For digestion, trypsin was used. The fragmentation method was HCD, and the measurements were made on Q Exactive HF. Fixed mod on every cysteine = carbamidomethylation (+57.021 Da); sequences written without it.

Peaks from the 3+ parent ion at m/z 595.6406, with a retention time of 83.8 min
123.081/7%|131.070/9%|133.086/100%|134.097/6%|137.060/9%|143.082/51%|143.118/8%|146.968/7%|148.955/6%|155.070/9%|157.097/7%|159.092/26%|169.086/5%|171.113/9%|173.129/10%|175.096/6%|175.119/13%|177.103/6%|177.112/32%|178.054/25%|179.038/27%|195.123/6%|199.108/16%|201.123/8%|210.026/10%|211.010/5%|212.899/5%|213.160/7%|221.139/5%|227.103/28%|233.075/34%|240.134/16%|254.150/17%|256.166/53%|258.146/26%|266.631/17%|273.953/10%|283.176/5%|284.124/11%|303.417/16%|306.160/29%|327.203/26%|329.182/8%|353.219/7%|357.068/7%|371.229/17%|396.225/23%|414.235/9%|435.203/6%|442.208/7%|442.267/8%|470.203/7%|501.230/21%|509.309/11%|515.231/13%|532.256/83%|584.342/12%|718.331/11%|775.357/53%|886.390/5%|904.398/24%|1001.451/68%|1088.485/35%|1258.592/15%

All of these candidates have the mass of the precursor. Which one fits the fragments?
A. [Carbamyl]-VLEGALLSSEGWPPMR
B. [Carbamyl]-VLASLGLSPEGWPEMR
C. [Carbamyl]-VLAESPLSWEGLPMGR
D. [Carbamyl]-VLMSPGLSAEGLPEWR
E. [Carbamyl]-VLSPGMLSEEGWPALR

[Carbamyl]-VLASLGLSPEGWPEMR, candidate B.

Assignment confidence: 0.90
Fragment annotation: 532.26 is y4, 1001.45 is y8, 256.17 is b2, 775.36 is y6, 143.08 is b1, 1088.49 is y9, 306.16 is y2, 227.10 is int PE, 159.09 is immonium W, 327.20 is b3, 258.15 is int SLG, 904.40 is y7, 396.23 is b4-H2O, 501.23 is y8^2+, 266.63 is y4^2+, 371.23 is int SLGL, 240.13 is int SLG-H2O, 199.11 is int PE-CO, 1258.59 is y11, 175.12 is y1, 515.23 is y4-NH3, 584.34 is b6, 509.31 is b5-H2O, 284.12 is int PEG, 718.33 is y5, 173.13 is int SL-CO, 171.11 is int LG, 414.24 is b4, 143.12 is int LG-CO, 201.12 is int SL, 329.18 is int ASLG, 470.20 is int PEGW, 435.20 is y3, 886.39 is y7-H2O